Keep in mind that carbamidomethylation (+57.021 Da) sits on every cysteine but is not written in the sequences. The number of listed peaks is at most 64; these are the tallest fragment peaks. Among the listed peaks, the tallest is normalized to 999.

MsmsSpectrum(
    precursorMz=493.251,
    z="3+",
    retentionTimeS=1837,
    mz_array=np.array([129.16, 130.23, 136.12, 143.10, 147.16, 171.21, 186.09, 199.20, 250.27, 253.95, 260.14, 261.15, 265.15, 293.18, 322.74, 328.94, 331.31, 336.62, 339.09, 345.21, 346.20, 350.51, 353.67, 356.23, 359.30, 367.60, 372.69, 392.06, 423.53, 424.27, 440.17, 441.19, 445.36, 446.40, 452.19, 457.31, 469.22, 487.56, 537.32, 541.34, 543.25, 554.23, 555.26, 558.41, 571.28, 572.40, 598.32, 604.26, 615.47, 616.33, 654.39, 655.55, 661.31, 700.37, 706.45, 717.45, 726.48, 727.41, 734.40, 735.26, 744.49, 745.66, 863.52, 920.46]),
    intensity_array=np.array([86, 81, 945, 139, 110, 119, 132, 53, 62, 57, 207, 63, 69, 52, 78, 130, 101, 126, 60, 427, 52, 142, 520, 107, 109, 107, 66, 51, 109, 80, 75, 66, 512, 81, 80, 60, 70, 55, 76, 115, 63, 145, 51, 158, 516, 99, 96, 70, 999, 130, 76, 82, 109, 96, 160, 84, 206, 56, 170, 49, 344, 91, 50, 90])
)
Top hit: GDRQNYEGLGQIK (very high)
Modified residues: none
Share of listed intensity explained: 57%
Bonds covered: 8 of 12
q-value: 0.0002
Measured neutral mass: 1476.731 Da
Residues the ladder does not order: G1-Q4, G10-Q11
Fragment matches: y1-H2O (129.16); imm. Y (136.12); y1 (147.16); y2 (260.14); b6²⁺ (367.60); y7²⁺ (372.69); b4-NH3 (440.17); y4 (445.36); y4+i (446.40); b4 (457.31); y5-NH3 (541.34); b5-NH3 (554.23); b5-NH3+i (555.26); y5 (558.41); b5 (571.28); b5+i (572.40); y6 (615.47); y6+i (616.33); y7-H2O (726.48); b6 (734.40); b6+i (735.26); y7 (744.49); y7+i (745.66); b7 (863.52); b8 (920.46)

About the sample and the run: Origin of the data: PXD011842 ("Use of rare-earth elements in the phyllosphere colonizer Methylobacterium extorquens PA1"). Taxonomy: Methylorubrum extorquens PA1. Conditions of this sample: strain: PA1; material: bacterial cells; setting: in planta (Arabidopsis thaliana phyllosphere). Cleavage enzyme: trypsin. Setup: Orbitrap Fusion, HCD. Fragment masses are of low resolution, good to about 0.5 m/z.